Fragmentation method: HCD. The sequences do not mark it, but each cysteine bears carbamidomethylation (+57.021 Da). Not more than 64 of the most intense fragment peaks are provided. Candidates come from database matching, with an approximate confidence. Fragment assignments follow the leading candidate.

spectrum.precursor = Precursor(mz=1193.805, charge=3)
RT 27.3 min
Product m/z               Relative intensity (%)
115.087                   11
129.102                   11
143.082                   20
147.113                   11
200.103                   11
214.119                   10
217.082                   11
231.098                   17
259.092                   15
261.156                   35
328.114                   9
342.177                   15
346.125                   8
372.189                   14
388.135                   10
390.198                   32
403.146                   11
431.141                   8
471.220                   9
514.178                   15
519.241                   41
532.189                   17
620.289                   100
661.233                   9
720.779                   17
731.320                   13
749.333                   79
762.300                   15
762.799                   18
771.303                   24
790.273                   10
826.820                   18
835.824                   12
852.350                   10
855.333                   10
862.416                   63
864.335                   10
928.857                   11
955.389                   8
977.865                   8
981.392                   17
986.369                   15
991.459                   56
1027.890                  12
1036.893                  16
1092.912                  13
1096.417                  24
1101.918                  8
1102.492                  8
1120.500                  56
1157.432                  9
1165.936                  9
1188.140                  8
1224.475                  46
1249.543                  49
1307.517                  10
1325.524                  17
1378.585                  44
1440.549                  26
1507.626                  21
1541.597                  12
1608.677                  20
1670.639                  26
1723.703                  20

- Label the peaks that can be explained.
  y1 at 147.113; y2 at 261.156; y3 at 390.198; y4 at 519.241; y5 at 620.289; y6 at 749.333; y7 at 862.416; y8 at 991.459; y9 at 1120.500; y10 at 1249.543; y11 at 1378.585; y12 at 1507.626; y13 at 1608.677; y14 at 1723.703; y16 2+ at 955.389; b2 at 143.082; b3 at 214.119; b4 at 342.177; b5 at 471.220; b8 at 852.350; b9 at 981.392; b10 at 1096.417; b11 at 1224.475; b12 at 1325.524; b13 at 1440.549; b13 2+ at 720.779; b14 at 1541.597; b14 2+ at 771.303; b15 at 1670.639; b15 2+ at 835.824; b16 2+ at 864.335; b17 2+ at 928.857; b18 2+ at 986.369; b19 2+ at 1036.893; b21 2+ at 1165.936; y1-H2O at 129.102; y3-H2O at 372.189; y6-H2O at 731.320; y9-H2O at 1102.492; b12-H2O at 1307.517; b14-H2O 2+ at 762.300; b15-H2O 2+ at 826.820; b16-H2O 2+ at 855.333; b18-NH3 2+ at 977.865; b19-H2O 2+ at 1027.890; b21-NH3 2+ at 1157.432; a2 at 115.087; parent-NH3 3+ at 1188.140; internal AQ at 200.103; internal TD at 217.082; internal TE at 231.098; internal EE at 259.092; internal DTE-H2O at 328.114; internal DTE at 346.125; internal EEE at 388.135; internal DTEG at 403.146; internal EGED at 431.141; b14-H2O 2+ iso1 at 762.799

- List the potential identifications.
  AAAQEEDHEDQTDTEGEDTEEEEELETEENK
Est. probability: 0.99
Runners-up: n/a

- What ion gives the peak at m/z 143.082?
  The peak at m/z 143.082 is b2: the first 2 residues (AA), charge 1+.